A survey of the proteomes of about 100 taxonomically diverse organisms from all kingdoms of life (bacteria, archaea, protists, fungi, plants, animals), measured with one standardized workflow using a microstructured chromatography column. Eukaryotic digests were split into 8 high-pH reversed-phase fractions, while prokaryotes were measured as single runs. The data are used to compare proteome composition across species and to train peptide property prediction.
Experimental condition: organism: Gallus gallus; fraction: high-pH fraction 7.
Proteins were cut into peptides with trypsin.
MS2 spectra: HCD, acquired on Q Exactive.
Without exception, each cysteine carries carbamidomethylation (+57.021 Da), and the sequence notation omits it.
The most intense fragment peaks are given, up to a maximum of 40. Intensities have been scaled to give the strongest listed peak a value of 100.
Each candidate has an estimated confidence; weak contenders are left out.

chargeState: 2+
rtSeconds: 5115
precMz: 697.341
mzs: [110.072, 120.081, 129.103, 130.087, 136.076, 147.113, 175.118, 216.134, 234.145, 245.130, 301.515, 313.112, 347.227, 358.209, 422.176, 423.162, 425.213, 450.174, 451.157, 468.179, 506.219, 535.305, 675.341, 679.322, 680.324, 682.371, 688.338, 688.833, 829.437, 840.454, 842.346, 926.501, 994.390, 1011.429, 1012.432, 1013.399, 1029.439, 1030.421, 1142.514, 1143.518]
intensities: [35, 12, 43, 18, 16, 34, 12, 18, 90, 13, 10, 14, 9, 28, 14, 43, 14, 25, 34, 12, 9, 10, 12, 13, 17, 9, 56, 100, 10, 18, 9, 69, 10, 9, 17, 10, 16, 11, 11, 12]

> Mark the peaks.
immonium H at 110.072; immonium F at 120.081; y1-H2O at 129.103; y1-NH3 at 130.087; y1 at 147.113; y2-H2O at 216.134; y2 at 234.145; b3-H2O at 313.112; y3 at 347.227; b4-H2O at 450.174; b4-NH3 at 451.157; b4 at 468.179; y5 at 535.305; y6 at 682.371; prec-H2O++ at 688.338; prec-NH3++ at 688.833; y7 at 829.437; b7-NH3 at 842.346; y8 at 926.501; b9-H2O at 1029.439; b9-NH3 at 1030.421; b10-H2O at 1142.514; b10-NH3 at 1143.518

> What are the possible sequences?
QSDHPFFSTISK, probability 0.99